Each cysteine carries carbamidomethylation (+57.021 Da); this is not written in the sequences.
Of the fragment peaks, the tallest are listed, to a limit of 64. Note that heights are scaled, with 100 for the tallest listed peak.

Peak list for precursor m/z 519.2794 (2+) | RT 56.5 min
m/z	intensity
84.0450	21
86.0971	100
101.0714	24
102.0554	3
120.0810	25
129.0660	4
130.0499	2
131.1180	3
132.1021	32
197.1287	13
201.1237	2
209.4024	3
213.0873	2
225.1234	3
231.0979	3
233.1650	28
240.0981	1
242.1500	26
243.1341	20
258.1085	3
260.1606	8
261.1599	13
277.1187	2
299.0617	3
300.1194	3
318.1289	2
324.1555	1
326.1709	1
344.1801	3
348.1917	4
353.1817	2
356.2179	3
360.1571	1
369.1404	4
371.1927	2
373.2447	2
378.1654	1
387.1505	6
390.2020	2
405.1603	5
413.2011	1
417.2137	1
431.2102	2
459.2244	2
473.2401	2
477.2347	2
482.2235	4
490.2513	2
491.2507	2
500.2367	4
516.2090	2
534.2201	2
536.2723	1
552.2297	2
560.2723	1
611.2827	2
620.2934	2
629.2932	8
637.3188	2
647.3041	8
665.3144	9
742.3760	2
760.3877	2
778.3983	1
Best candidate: FLSSTELQI (confident)
PTMs: none | Error: +0.2 ppm | Matched intensity: 80% | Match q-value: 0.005 | Precursor neutral mass: 1036.544 Da | Specificity: one end was not made by the enzyme | Order not fixed by the main ion series: F1-L2, S4-T5
Assignments: immonium E-H2O = 84.0450, immonium L/I = 86.0971, immonium Q = 101.0714, immonium E = 102.0554, immonium F = 120.0810, y(1) = 132.1021, int. LS = 201.1237, int. TE-H2O = 213.0873, int. TE = 231.0979, a(2) = 233.1650, y(2)-H2O = 242.1500, y(2)-NH3 = 243.1341, y(2) = 260.1606, b(2) = 261.1599, int. STE-H2O = 300.1194, int. STE = 318.1289, int. TEL-H2O = 326.1709, int. TEL = 344.1801, b(3) = 348.1917, int. ELQ-H2O = 353.1817, y(3)-NH3 = 356.2179, int. ELQ = 371.1927, y(3) = 373.2447, int. SSTE = 405.1603, b(4)-H2O = 417.2137, b(5) = 536.2723, a(6) = 637.3188, b(6)-H2O = 647.3041, b(6) = 665.3144, b(7)-H2O = 760.3877, b(7) = 778.3983

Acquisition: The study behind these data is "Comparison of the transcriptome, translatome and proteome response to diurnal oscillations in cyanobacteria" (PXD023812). The sample comes from Synechocystis sp. PCC 6803 substr. GT-I. Sample conditions: strain: PCC 6803 substrain GT-I; material: cells; medium: BG-11; setting: turbidostat photobioreactor, artificial day-night light regime, 7% CO2. Digestion: trypsin. The instrument in this experiment was Q Exactive HF; ions were fragmented by HCD.